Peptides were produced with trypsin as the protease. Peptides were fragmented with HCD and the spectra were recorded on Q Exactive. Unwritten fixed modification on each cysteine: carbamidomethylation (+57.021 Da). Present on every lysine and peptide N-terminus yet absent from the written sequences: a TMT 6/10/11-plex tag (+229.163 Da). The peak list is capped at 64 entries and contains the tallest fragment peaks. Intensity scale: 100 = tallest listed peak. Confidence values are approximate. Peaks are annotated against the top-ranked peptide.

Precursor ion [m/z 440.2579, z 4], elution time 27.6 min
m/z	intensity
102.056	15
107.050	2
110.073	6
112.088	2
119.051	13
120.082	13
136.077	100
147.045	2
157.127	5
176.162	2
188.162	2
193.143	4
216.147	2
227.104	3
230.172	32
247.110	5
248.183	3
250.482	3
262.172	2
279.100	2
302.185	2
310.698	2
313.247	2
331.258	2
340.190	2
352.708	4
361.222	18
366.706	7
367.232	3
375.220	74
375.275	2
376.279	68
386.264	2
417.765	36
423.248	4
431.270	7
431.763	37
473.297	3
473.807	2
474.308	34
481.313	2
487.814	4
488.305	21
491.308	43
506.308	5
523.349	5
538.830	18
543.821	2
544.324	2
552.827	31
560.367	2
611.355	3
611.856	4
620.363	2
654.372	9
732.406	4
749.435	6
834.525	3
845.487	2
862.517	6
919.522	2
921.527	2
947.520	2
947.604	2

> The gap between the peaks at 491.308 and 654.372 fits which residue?
A difference of 163.064 is observed; it matches tyrosine (Y), residue mass 163.063.

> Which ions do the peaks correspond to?
mz,ion
136.077,imm Y
375.220,b4++
376.279,y1
491.308,y2
431.763,b5++
230.172,cleaved tag
552.827,b7++
488.305,b6++
102.056,imm E
654.372,y3
366.706,b4-NH3++
110.073,imm H
862.517,b5
749.435,b4
506.308,b2-NH3
732.406,b4-NH3
423.248,b5-NH3++
834.525,a5
367.232,b1
473.297,y2-H2O
227.104,int(PE)
250.482,b4+++
302.185,b3-NH3++
310.698,b3++
845.487,b5-NH3
340.190,int(PEL)
279.100,int(YD)
262.172,b2++
544.324,b7-H2O++ M+1
112.088,imm R-NH3
543.821,b7-H2O++

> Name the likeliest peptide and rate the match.
HRPELIEYDK [high]

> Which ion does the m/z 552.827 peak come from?
The ion b7++ gives the peak at m/z 552.827; it corresponds to the first 7 residues (HRPELIE), charge 2+.

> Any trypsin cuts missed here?
There are none.

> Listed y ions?
y1, y2 and y3.

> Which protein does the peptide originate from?
Alpha-actinin-4 (Actn4, P57780, Mus musculus), residues 206 to 215.